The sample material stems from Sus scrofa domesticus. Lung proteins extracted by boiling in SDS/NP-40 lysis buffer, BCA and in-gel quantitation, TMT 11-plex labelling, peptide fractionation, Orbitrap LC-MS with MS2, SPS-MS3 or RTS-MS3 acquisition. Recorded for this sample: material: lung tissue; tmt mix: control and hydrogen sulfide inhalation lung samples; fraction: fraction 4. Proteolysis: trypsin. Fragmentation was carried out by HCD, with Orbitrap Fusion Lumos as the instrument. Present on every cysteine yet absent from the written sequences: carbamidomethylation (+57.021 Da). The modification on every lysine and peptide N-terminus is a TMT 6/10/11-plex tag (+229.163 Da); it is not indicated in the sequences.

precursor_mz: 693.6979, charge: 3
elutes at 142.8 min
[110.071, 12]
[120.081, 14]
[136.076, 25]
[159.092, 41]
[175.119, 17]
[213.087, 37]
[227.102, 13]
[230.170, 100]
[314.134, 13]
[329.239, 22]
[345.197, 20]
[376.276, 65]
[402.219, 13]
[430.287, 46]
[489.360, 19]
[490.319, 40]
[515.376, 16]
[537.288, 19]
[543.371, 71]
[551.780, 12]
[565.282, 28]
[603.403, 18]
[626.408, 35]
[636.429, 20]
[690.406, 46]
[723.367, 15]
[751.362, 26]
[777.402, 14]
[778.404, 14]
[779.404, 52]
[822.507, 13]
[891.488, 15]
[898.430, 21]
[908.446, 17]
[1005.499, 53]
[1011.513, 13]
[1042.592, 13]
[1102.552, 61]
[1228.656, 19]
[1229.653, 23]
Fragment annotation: 175.119 -> y1, 779.404 -> y7, 908.446 -> y8, 1005.499 -> y9, 1102.552 -> y10, 551.780 -> y10^2, 329.239 -> b1, 430.287 -> b2, 543.371 -> b3, 690.406 -> b4, 626.408 -> b4-CH4SO, 515.376 -> a3, 227.102 -> int. PE, 314.134 -> int. PES, 136.076 -> Y immonium, 159.092 -> W immonium, 230.170 -> whole tag
ID: VTIM(+15.99)WTPPESPVTGYR
P(correct): 99%
Alternatives: nothing close
Mods: oxidation on M4; Error: +0.4 ppm; Share of listed intensity explained: 57%; Precursor neutral mass: 2078.072 Da
Likely co-fragmented peptide: DGYWFLK/2 at m/z 693.90, with 376.276 -> y1, 402.219 -> b2, 489.360 -> y2, 565.282 -> b3, 636.429 -> y3, 751.362 -> b4, 822.507 -> y4, 898.430 -> b5, 1011.513 -> b6, 1042.592 -> y6